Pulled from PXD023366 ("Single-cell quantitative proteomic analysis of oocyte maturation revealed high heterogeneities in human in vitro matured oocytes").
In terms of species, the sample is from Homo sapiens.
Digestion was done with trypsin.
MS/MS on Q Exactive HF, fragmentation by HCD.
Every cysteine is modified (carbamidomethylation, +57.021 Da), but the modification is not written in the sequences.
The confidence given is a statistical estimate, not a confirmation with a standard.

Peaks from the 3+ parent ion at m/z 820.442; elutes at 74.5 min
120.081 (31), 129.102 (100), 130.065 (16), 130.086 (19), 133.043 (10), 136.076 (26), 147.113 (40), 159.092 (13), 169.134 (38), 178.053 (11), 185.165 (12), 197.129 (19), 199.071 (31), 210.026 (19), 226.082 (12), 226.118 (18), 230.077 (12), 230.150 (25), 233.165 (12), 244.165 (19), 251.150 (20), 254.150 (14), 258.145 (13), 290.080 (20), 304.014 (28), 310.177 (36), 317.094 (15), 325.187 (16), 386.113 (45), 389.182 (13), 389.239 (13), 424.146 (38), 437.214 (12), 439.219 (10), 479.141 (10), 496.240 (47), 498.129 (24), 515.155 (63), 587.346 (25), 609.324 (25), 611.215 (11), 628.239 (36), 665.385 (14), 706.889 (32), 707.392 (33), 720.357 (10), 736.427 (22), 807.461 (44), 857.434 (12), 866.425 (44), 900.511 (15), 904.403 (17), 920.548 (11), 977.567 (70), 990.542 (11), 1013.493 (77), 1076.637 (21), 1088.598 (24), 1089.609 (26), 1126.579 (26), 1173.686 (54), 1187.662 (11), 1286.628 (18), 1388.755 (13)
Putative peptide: TKPDTVGSALNDSPVGLAAYILEK (0.90)
Chemical formula: C109H179N27O37; Matched intensity: 36%; Backbone bonds with an ion: 11 of 23; Protein: Epoxide hydrolase 1 (EPHX1, P07099); Species: Homo sapiens; Observed mass: 2458.304 Da
Peak labels:
129.102,y1-H2O
130.086,y1-NH3
136.076,imm(Y)
147.113,y1
230.150,b2
254.150,internal PVG
258.145,y2-H2O
310.177,b3-NH3
389.239,y3
587.346,y11²⁺
665.385,y5
736.427,y6
807.461,y7
857.434,b9
920.548,y8
977.567,y9
1076.637,y10
1173.686,y11
1286.628,b13